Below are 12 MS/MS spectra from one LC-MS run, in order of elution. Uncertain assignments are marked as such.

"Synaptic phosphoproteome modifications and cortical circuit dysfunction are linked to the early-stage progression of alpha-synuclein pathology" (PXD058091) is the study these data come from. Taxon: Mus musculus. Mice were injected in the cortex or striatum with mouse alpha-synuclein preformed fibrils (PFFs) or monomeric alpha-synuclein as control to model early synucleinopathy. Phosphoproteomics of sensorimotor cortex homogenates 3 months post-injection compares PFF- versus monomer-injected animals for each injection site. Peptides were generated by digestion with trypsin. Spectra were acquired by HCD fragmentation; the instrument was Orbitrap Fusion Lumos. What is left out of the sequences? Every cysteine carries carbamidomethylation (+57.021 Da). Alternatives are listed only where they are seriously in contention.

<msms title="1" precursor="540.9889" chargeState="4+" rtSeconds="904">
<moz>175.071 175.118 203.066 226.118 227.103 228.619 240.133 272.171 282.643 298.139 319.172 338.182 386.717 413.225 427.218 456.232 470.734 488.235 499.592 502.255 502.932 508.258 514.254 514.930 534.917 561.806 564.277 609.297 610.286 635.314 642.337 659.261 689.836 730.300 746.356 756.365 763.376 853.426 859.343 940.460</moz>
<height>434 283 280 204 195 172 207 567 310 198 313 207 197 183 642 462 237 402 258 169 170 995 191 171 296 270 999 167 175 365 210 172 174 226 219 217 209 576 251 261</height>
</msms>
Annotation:
y1	175.118
y3	319.172
y4	456.232
y4++	228.619
y6	642.337
y7	756.365
y8	853.426
y8++	427.218
y9	940.460
y9++	470.734
b2	203.066
b3-H2O	298.139
a2	175.071
Likeliest peptide: DSLSTHTS(+79.97)PSQSPNSVHGSR
ID confidence: tentative, 60%
Close rivals: DSLSTHT(+79.97)SPSQSPNSVHGSR (doubtful, 10%); DSLSTHTSPS(+79.97)QSPNSVHGSR (doubtful, 5%); DSLS(+79.97)THTSPSQSPNSVHGSR (doubtful, 5%)

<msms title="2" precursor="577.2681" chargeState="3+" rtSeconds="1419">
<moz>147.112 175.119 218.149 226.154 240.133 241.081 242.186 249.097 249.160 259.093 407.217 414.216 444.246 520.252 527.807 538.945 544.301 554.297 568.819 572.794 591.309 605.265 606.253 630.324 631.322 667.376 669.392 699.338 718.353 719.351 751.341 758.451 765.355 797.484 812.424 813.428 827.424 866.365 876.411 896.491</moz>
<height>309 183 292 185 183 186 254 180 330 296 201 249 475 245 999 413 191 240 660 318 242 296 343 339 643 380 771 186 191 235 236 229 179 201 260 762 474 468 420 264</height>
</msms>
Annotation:
y1	147.112
y6	591.309
y7	751.341
y8	866.365
b2	242.186
b7	765.355
b6-H3PO4	554.297
b7-H3PO4	667.376
Likeliest peptide: LKS(+79.97)DGALVDCGTSAQK
ID confidence: fairly confident, 90%

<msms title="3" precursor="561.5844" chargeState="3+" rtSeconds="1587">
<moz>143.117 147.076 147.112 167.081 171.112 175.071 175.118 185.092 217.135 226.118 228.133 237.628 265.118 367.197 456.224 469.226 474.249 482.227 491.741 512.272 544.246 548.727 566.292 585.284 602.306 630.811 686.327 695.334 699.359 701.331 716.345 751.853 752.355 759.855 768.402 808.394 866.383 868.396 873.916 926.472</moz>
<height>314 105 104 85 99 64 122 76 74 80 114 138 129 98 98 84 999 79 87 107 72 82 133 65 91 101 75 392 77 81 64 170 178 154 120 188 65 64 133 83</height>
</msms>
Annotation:
y1	175.118
y4	474.249
y4++	237.628
y5	602.306
y6	699.359
b2	175.071
y5-NH3	585.284
a2	147.076
Likeliest peptide: SSYLHQTS(+79.97)PQPAMR
ID confidence: leaning, 75%
Close rivals: SSYLHQT(+79.97)SPQPAMR (doubtful, 15%)

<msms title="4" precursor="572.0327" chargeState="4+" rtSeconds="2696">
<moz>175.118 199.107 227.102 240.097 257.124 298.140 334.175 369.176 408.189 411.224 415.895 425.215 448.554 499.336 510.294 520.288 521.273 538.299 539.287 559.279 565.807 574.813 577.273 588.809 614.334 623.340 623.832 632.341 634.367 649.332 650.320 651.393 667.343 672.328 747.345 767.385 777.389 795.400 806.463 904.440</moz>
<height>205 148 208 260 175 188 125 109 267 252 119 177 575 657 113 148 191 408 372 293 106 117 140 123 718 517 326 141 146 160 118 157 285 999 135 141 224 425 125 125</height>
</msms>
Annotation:
y1	175.118
y4	499.336
y6	767.385
y7	904.440
y10++	559.279
y12++	672.328
y12+++	448.554
b2	257.124
b4	425.215
b5	538.299
b6	667.343
b7	795.400
y7-H3PO4	806.463
y10-H3PO4++	510.294
y11-H3PO4++	574.813
y12-H3PO4++	623.340
b2-NH3	240.097
b4-NH3	408.189
b5-H2O	520.288
b5-NH3	521.273
b6-H2O	649.332
b6-NH3	650.320
b7-H2O	777.389
internal PE-CO	199.107
internal PE	227.102
internal PEA	298.140
internal PEAA	369.176
internal PALE	411.224
internal PEAAAH	577.273
Likeliest peptide: QQPALEQFPEAAAHST(+79.97)PVKR
ID confidence: leaning, 65%
Close rivals: QQPALEQFPEAAAHS(+79.97)TPVKR (doubtful, 30%)

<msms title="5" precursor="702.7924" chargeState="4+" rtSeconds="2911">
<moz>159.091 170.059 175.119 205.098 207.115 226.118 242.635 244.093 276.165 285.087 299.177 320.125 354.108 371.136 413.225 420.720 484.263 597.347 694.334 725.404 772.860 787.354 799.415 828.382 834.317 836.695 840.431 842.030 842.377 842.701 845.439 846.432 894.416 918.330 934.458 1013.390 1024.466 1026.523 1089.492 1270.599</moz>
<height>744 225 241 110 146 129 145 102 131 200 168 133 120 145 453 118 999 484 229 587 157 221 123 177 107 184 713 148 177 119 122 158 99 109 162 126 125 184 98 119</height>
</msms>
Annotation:
y1	175.119
y2	276.165
y3	413.225
y3++	207.115
y4	484.263
y4++	242.635
y5	597.347
y5++	299.177
y7	725.404
y8	840.431
y8++	420.720
y10	1026.523
y12	1270.599
y14++	772.860
y18++	1024.466
y15-NH3++	828.382
b3-H3PO4	371.136
internal EN	244.093
Imm-W	159.091
Likeliest peptide: WDS(+79.97)YENFNQHHEDSVDGALAHTR
ID confidence: fairly confident, 95%

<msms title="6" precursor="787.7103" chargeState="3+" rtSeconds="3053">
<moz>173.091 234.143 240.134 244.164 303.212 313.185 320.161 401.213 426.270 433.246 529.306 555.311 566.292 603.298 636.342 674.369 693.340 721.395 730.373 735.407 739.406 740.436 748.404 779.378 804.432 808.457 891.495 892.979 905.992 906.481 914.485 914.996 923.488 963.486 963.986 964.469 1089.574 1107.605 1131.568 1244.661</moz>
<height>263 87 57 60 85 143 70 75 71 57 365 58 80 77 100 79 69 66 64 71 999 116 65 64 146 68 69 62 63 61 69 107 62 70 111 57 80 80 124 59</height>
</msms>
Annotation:
y2	303.212
y4	529.306
y10++	603.298
b2	173.091
b3	320.161
y5-NH3++	313.185
y7-H3PO4	808.457
y10-H3PO4	1107.605
internal PSKL	426.270
internal PSKLE	555.311
Likeliest peptide: TAFPSKLETT(+79.97)PTTS(+79.97)PLPERK
ID confidence: tentative, 45%
Close rivals: TAFPS(+79.97)KLETTPTTS(+79.97)PLPERK (doubtful, 25%); TAFPSKLET(+79.97)TPTTS(+79.97)PLPERK (doubtful, 10%)

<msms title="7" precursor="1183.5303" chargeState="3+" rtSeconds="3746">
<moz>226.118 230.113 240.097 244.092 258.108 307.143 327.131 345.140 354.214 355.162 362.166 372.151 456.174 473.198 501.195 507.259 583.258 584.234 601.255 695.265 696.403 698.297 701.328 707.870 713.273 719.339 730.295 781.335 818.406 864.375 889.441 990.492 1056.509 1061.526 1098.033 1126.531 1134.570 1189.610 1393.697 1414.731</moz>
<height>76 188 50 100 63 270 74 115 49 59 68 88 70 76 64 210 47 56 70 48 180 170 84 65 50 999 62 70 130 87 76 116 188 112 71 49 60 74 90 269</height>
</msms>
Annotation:
y2	307.143
y4	507.259
y6	719.339
y7	818.406
y8	889.441
y9	990.492
y10	1061.526
y11	1189.610
y13	1414.731
y13++	707.870
y20++	1056.509
b2	230.113
b3	345.140
b4	473.198
b5	601.255
b6	730.295
y6-H2O	701.328
y21-H3PO4++	1098.033
b3-H2O	327.131
b4-NH3	456.174
b5-NH3	584.234
b6-NH3	713.273
internal PQ	226.118
internal QE-H2O	240.097
internal QD	244.092
internal QE	258.108
internal PQK	354.214
internal PGAE	355.162
internal QDQ	372.151
internal DQQE	501.195
Likeliest peptide: TQDQQEYYVTT(+79.97)PGAEVEDPQKATAVPDSLCK
ID confidence: fairly confident, 85%
Close rivals: TQDQQEYY(+79.97)VTTPGAEVEDPQKATAVPDSLCK (doubtful, 5%)

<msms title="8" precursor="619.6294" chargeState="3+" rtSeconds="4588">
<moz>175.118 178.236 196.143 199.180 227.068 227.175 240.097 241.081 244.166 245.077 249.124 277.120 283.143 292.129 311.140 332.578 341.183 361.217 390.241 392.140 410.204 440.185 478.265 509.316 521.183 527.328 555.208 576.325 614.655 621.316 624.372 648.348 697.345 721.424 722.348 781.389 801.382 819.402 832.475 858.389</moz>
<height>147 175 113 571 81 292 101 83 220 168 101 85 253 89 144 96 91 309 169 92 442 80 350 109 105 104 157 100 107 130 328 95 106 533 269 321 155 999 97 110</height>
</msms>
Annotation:
y2	244.166
y6	722.348
y7	819.402
y7++	410.204
b2	227.175
b3	390.241
y6-H3PO4	624.372
y7-H3PO4	721.424
y7-H3PO4++	361.217
a2	199.180
internal ED-H2O	227.068
internal ED	245.077
internal FE-CO	249.124
internal FE	277.120
internal YF-CO	283.143
internal YF	311.140
internal YFE	440.185
internal YFED	555.208
Likeliest peptide: LIYFEDEQPPTLS(+79.97)PK
ID confidence: fairly confident, 90%
Close rivals: LIYFEDEQPPT(+79.97)LSPK (doubtful, 10%)

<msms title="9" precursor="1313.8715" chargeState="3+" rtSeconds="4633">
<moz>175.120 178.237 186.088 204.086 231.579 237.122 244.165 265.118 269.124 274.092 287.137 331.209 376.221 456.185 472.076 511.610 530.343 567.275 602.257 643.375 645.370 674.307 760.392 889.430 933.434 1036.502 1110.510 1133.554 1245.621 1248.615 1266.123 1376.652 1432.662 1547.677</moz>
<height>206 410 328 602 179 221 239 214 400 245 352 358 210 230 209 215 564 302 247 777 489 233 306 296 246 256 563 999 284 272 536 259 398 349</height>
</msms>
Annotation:
y1	175.120
y3	331.209
y5	530.343
y6	645.370
y7	760.392
y8	889.430
y9	1036.502
y10	1133.554
y10++	567.275
y14	1432.662
b2	186.088
b3	287.137
b3-H2O	269.124
internal TY-CO	237.122
internal TY	265.118
internal PFGGNE	602.257
Likeliest peptide: GQTYATEWS(+79.97)DDESGNPFGGNEANGGANPFEDDAKGVR
ID confidence: doubtful, 30%
Close rivals: GQTYATEWSDDES(+79.97)GNPFGGNEANGGANPFEDDAKGVR (doubtful, 30%); GQTYAT(+79.97)EWSDDESGNPFGGNEANGGANPFEDDAKGVR (doubtful, 25%)

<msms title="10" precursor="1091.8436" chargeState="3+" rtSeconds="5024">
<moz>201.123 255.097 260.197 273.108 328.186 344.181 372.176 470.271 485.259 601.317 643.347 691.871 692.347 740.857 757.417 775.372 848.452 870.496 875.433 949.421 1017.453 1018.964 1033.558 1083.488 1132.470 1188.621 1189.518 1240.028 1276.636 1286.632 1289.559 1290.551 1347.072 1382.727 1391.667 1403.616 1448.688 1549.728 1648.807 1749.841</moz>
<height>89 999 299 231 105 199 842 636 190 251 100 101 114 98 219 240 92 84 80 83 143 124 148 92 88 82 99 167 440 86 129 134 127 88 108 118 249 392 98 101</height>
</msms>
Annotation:
y12	1286.632
y13++	692.347
b10	949.421
Likeliest peptide: SPGAFDMSGVGGSLAESVGSPPPAAT(+79.97)PTPTPPTR
ID confidence: tentative, 40%
Close rivals: SPGAFDMSGVGGSLAESVGSPPPAATPT(+79.97)PTPPTR (doubtful, 15%)

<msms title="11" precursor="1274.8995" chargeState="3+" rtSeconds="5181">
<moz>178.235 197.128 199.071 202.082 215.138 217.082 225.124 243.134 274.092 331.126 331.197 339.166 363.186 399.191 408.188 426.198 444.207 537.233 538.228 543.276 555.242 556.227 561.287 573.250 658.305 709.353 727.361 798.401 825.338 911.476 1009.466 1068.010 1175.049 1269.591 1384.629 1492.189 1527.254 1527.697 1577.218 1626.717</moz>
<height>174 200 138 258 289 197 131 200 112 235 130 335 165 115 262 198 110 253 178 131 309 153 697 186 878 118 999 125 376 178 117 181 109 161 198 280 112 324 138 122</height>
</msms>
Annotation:
y3	363.186
y5	561.287
y7	825.338
y9	1009.466
b2	243.134
b4	444.207
b5	573.250
y5-H2O	543.276
y7-H3PO4	727.361
y8-H3PO4	798.401
y9-H3PO4	911.476
b2-H2O	225.124
b3-H2O	339.166
b4-H2O	426.198
b5-H2O	555.242
b5-NH3	556.227
a2	215.138
internal SE-H2O	199.071
internal NS	202.082
internal SE	217.082
internal NSE	331.126
Likeliest peptide: ELNSEVASETESTVDSEFSRPQFEDLAPS(+79.97)PTSEK
ID confidence: tentative, 60%

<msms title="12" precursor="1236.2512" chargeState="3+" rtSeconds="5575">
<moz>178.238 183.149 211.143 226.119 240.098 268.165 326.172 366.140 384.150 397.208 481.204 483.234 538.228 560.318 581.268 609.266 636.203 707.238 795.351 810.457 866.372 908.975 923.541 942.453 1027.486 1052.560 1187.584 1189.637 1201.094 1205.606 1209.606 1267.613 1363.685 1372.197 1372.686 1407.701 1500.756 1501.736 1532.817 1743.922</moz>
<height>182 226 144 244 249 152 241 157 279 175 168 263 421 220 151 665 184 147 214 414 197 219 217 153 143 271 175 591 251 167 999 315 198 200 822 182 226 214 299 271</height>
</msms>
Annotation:
y5	560.318
y7	810.457
y8	923.541
y10	1189.637
y13	1532.817
y15	1743.922
y23++	1209.606
y26++	1372.197
y27++	1407.701
y28++	1500.756
b6	636.203
b7	707.238
y23-NH3++	1201.094
y26-NH3++	1363.685
b2-H2O	240.098
b4-H3PO4	384.150
b5-H3PO4	481.204
b6-H3PO4	538.228
b7-H3PO4	609.266
b8-H3PO4	795.351
b9-H3PO4	866.372
internal PL-CO	183.149
internal PL	211.143
internal PGA	226.119
internal PLD	326.172
internal APLD	397.208
internal PGAWA	483.234
Likeliest peptide: (+42.01)-SQGS(+79.97)PGAWAPLDPTSGSSASPNPFVHELHLSGLQR
ID confidence: leaning, 80%
Close rivals: (+42.01)-S(+79.97)QGSPGAWAPLDPTSGSSASPNPFVHELHLSGLQR (doubtful, 10%)